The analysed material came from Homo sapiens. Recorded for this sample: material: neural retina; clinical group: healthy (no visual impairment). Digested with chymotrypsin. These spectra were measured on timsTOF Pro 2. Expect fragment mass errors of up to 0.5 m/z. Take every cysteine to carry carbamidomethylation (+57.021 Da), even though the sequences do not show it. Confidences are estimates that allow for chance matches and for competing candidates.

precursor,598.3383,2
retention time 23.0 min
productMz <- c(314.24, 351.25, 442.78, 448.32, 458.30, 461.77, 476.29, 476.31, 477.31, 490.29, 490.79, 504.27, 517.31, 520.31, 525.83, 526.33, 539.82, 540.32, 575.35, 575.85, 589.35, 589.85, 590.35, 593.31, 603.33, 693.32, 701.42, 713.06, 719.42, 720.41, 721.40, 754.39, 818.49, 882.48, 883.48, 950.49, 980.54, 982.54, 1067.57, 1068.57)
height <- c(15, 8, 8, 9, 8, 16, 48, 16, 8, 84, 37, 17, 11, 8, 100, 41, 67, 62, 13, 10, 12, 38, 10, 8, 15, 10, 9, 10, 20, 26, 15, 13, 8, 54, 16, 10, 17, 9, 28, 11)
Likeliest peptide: KSFIKDYPVV
How sure: 99%
Formula: C58H90N12O15; Theoretical neutral mass: 1194.6649 Da; Intensity explained: 53%; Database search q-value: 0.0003; Taxon: Homo sapiens; Precursor neutral mass: 1194.662 Da; Cleavage: one end was not made by the enzyme
Identified fragments:
490.29  b_8^2
539.82  b_9^2
882.48  b_7
476.29  b_4
490.79  y_8^2
1067.57  y_9
720.41  y_6
719.42  b_6
980.54  y_8
883.48  b_7 13C
314.24  y_3
721.40  y_6 13C
589.35  parent-H2O^2
1068.57  y_9 13C
448.32  a_4
701.42  b_6-H2O
477.31  y_4
458.30  b_4-H2O
351.25  b_6-H2O^2